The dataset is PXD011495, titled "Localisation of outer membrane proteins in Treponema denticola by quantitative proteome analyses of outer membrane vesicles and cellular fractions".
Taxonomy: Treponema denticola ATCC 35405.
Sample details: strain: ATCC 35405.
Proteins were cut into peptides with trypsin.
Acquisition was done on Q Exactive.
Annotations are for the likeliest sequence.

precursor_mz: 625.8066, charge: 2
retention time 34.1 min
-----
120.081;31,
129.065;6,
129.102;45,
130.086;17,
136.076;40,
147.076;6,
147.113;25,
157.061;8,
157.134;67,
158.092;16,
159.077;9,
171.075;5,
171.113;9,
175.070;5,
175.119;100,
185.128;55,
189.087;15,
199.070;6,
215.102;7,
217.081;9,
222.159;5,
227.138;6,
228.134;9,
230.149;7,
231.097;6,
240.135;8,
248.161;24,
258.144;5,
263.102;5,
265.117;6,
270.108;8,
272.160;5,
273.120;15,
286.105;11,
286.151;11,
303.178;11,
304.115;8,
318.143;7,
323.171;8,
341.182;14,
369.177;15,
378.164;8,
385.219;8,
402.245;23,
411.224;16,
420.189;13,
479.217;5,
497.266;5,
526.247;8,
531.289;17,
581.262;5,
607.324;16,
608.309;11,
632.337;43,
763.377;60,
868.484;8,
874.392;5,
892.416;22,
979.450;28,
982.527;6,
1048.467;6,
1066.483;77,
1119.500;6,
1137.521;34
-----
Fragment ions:
175.119  y1+
1066.483  y9+
157.134  a2+
763.377  y6+
185.128  b2+
632.337  y5+
1137.521  y10+
979.450  y8+
402.245  y3+
892.416  y7+
531.289  y4+
158.092  y1-NH3+
189.087  internal SE-CO
341.182  b4-H2O+
303.178  y2+
286.151  y2-NH3+
286.105  internal SSE-H2O
159.077  internal AS
228.134  internal VQ
217.081  internal SE
385.219  y3-NH3+
304.115  internal SSE
157.061  internal SS-H2O
231.097  internal TE
1048.467  y9-H2O+
147.076  internal SS-CO
1119.500  y10-H2O+
199.070  internal SE-H2O
272.160  b3+
175.070  internal SS
Sequence: IASSEMTEVQR, probability 99%
Elemental formula: C50H87N15O20S; Theoretical neutral mass: 1249.5973 Da; Explained intensity: 63%; Cleavages seen: 10 of 10; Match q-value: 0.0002; From protein: CoA-substrate-specific enzyme activase domain protein (TDE_1695, Q73M16); Position in protein: 330-340